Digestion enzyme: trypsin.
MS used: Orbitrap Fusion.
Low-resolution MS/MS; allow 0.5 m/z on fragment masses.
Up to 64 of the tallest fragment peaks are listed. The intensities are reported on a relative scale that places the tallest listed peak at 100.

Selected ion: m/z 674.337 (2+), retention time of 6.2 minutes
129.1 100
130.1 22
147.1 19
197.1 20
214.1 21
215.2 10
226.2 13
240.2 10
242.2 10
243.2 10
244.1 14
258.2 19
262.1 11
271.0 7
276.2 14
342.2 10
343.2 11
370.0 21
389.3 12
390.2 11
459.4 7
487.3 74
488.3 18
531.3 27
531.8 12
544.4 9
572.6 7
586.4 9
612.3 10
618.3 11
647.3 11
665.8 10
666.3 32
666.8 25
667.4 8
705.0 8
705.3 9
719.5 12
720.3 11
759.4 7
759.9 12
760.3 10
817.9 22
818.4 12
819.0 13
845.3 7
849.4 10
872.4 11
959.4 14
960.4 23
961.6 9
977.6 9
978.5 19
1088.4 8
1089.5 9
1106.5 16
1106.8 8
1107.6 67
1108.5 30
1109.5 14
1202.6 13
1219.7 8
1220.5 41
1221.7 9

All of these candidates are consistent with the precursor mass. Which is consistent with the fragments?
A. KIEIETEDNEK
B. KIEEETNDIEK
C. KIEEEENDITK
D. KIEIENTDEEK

B, i.e. KIEEETNDIEK. Matched ions (b and y): 7 for A, 10 for B, 7 for C and 6 for D.

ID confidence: 0.99
Peak assignments: y1-H2O at 129.1, y1 at 147.1, a2 at 214.1, b2 at 242.2, y2-H2O at 258.2, y2 at 276.2, a3 at 343.2, y3 at 389.3, y4-NH3 at 487.3, y4-NH3 iso1 at 488.3, b5-NH3 at 612.3, y5 at 618.3, parent-NH3 2+ at 666.3, y6 at 719.5, b8 at 959.4, y8 at 977.6, y9-H2O at 1088.4, y9-NH3 at 1089.5, y9 at 1106.5, y10-NH3 at 1202.6, y10 at 1219.7